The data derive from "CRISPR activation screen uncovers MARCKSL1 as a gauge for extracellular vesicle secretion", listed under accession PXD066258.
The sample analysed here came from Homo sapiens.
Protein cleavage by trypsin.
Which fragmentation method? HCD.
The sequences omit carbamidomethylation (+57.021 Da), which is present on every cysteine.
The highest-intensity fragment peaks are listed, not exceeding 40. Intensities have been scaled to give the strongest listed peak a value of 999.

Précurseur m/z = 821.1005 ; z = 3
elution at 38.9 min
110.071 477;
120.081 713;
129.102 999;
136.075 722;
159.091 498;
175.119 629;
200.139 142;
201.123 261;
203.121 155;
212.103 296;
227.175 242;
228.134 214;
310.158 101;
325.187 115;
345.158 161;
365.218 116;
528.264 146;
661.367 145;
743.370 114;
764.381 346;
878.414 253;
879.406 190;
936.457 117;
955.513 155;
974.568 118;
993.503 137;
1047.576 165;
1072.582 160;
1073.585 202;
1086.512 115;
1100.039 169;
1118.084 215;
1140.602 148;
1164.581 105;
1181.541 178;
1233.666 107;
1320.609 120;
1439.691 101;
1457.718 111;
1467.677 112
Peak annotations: {"129.102": "y1-H2O+", "136.075": "imm(Y)", "159.091": "imm(W)", "200.139": "a2+", "228.134": "b2+", "325.187": "b3+", "345.158": "internal GTW", "661.367": "y6+", "974.568": "y9+", "1233.666": "y11+"}
Rank 1: LNPNLYDNGKVCVSLLGTWIGK
Estimated confidence: 0.90
Theoretical neutral mass: 2460.2835 Da | Mass error: -1.6 ppm | Share of listed intensity explained: 34% | Protein match: (E3-independent) E2 ubiquitin-conjugating enzyme (UBE2O, Q9C0C9) | Species: Homo sapiens | Precursor neutral mass: 2460.280 Da